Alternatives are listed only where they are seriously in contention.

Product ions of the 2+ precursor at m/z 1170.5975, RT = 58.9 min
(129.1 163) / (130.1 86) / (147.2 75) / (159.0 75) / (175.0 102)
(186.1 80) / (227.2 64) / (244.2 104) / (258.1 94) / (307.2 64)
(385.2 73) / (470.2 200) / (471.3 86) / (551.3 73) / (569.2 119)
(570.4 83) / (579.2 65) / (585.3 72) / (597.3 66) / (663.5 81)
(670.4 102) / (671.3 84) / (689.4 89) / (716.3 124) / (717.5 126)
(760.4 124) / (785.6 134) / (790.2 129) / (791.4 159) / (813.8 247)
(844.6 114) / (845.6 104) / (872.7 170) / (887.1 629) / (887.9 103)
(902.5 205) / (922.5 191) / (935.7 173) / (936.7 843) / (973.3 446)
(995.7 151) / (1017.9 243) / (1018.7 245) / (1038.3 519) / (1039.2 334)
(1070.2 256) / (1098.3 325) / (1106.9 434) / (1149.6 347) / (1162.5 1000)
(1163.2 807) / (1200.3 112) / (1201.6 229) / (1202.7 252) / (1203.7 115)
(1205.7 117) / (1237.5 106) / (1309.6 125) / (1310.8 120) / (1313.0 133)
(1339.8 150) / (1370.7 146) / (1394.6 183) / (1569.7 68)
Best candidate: RTELFIAAEGIHTGQFVYCGK (0.99)
Formula: C106H162N28O30S
Monoisotopic mass: 2339.1732 Da
Intensity explained: 24%
Bonds covered: 11 of 20
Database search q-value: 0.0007
Measured neutral mass: 2339.180 Da
Order not shown by the fragments: R1-T2, E3-I6, G10-I11, H12-G14, C19-G20
Peak annotations:
* 1162.5 = prec-NH3²⁺
* 1201.6 = b11
* 902.5 = b8
* 470.2 = y4
* 129.1 = a1 or y1-H2O
* 1309.6 = y12
* 760.4 = b6
* 716.3 = y6
* 1310.8 = y12 iso1
* 569.2 = y5
* 844.6 = y7
* 258.1 = b2
* 471.3 = y4 iso1
* 186.1 = y2-H2O
* 147.2 = y1
* 551.3 = y5-H2O
* 307.2 = y3

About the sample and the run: The sample was sourced from Mus musculus. Sample details: strain: TX1072 female embryonic stem cell line or derived clone; material: embryonic stem cell nuclear extract; extract: anti-FLAG immunoprecipitation, on-bead digest. The enzyme used for digestion was trypsin. MS2 spectra: HCD, acquired on Orbitrap Fusion. The fragment scans are low resolution (about ±0.5 m/z).